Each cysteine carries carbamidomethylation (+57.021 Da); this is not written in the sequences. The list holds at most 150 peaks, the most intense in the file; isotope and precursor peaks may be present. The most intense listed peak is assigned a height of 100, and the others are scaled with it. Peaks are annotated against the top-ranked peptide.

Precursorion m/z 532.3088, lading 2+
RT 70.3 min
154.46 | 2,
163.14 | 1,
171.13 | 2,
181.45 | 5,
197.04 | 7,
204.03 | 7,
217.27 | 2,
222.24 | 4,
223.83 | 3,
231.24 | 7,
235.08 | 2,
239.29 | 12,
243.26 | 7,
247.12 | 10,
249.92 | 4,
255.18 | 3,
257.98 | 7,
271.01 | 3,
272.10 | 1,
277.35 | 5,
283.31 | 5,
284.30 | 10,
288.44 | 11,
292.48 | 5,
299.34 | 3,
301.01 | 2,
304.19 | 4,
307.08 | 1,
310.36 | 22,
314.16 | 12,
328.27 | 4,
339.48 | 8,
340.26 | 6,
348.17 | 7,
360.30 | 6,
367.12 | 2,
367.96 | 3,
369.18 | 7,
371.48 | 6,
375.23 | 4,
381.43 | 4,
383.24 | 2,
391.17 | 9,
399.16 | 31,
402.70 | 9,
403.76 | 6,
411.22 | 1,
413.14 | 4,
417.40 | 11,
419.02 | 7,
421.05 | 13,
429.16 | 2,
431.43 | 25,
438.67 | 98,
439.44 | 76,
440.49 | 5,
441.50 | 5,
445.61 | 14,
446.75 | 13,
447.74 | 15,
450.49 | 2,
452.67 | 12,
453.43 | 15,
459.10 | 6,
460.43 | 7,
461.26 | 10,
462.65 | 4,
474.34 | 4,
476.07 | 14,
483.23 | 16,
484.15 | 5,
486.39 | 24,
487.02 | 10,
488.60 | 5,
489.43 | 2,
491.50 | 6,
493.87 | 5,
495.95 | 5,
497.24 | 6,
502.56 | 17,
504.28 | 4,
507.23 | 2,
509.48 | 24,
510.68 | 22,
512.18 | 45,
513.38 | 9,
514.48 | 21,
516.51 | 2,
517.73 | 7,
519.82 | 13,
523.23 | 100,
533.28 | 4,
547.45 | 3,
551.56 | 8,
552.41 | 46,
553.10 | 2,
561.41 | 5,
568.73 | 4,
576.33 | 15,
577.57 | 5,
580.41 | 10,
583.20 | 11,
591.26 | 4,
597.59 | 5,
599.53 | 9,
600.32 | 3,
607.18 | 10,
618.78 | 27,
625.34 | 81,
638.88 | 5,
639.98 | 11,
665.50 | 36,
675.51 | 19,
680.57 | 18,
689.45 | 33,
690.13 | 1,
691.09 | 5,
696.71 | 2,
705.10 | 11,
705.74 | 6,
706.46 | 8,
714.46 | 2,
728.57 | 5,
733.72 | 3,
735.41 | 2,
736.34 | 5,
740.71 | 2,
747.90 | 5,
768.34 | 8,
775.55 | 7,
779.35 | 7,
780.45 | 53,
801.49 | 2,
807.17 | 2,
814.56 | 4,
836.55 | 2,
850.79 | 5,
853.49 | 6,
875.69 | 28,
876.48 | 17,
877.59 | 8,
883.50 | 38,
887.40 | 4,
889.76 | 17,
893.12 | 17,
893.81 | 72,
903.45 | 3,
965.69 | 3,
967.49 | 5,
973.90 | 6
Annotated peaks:
310.36,y2
552.41,y4
665.50,y5
780.45,y6
893.81,y7
284.30,b3
399.16,b4
512.18,b5
625.34,b6
883.50,b8
523.23,precursor-H2O++
513.38,b5 13C
Peptide candidates:
1) GIIDLIEER(+6.02) | 0.99
Modified residues: a heavy SILAC label on R9
Monoisotopic mass: 1062.6017 Da
Error: +1.3 ppm
Matched intensity: 31%
Cleavages seen: 7 of 8
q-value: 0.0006
Protein: Elongation factor G, mitochondrial (Gfm1, Q8K0D5)
Precursor neutral mass: 1062.603 Da
Residues whose order the peaks leave open: G1-I2

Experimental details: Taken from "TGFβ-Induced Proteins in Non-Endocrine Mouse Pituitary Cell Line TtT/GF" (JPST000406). Organism(s): Mus musculus. Sample conditions: strain: TtT/GF; material: cultured cells; silac mix: vehicle (light) and TGFβ (heavy); fraction: fraction 3. enzyme=trypsin. These spectra were measured on LTQ Orbitrap. Fragment masses are of low resolution, good to about 0.5 m/z.